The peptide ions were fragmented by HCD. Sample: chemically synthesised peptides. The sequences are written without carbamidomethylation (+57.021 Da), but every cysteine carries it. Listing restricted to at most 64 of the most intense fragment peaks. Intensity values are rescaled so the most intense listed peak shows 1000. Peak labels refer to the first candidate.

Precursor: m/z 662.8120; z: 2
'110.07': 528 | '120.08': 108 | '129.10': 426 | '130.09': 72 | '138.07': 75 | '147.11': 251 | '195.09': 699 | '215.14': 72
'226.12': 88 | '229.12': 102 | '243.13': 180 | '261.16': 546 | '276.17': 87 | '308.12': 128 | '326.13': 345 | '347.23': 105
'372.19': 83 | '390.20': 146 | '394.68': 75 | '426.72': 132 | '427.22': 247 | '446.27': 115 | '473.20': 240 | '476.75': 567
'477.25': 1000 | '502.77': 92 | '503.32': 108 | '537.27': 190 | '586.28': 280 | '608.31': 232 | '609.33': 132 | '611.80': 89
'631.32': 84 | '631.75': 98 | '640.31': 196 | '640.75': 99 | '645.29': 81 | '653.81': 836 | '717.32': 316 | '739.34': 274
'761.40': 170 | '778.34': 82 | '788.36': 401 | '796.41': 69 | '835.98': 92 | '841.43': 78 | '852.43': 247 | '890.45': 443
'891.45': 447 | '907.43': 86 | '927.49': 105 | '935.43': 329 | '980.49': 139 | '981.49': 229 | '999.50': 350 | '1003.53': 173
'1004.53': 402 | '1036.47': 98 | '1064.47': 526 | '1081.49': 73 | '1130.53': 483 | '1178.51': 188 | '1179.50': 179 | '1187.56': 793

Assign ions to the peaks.
110.07 [imm(H)] | 120.08 [imm(F)] | 129.10 [y1-H2O] | 130.09 [y1-NH3] | 147.11 [y1] | 195.09 [b2] | 261.16 [y2] | 308.12 [b3-H2O] | 326.13 [b3] | 372.19 [y3-H2O] | 390.20 [y3] | 394.68 [b7^2] | 426.72 [y7^2] | 473.20 [b4] | 537.27 [y4] | 586.28 [b5] | 608.31 [y5] | 653.81 [precursor-H2O^2] | 717.32 [b6] | 739.34 [y6] | 788.36 [b7] | 852.43 [y7] | 907.43 [a8] | 935.43 [b8] | 981.49 [y8-H2O] | 999.50 [y8] | 1036.47 [a9] | 1064.47 [b9] | 1130.53 [y9] | 1178.51 [b10] | 1187.56 [y10]

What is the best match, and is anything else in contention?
{"HGMFLMAFENK": "almost certain"}

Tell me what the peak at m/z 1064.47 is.
It is b9 at m/z 1064.47: the first 9 residues (HGMFLMAFE), charge 1+.

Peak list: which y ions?
y1, y2, y3, y4, y5, y6, y7, y8, y9 and y10.